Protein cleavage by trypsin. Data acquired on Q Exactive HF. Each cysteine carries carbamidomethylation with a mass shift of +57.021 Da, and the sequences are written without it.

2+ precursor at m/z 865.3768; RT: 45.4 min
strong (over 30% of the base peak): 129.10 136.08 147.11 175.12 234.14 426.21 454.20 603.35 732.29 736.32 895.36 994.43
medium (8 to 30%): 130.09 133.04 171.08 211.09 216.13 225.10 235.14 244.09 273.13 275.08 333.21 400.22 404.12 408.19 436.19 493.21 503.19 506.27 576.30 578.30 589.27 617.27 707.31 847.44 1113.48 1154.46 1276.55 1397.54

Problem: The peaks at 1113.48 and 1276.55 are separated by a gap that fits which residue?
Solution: Between the peaks lies a gap of 163.07, matching tyrosine (Y), for which the residue mass is 163.06.

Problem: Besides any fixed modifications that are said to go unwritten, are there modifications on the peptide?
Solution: The answer is no.

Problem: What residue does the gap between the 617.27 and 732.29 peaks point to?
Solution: The two peaks differ by 115.02; this matches aspartate (D), residue mass 115.03.

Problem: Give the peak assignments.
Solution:
129.10,y1-H2O
130.09,y1-NH3
133.04,immonium C(cam)
136.08,immonium Y
147.11,y1
216.13,y2-H2O
225.10,int SH
234.14,y2
244.09,int NE
275.08,int CN
333.21,y3
404.12,int CNE
426.21,a5
436.19,b5-H2O
454.20,b5
503.19,int SHYD
576.30,y5
617.27,b6
707.31,y11^2+
732.29,b7
736.32,y6
895.36,b8
994.43,b9
1113.48,y9
1154.46,b10
1276.55,y10
1397.54,b12

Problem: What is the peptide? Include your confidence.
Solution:
1. GATSHYDYVCNEVSK: firm, 99%

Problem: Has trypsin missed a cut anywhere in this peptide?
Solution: Missed cleavages: none.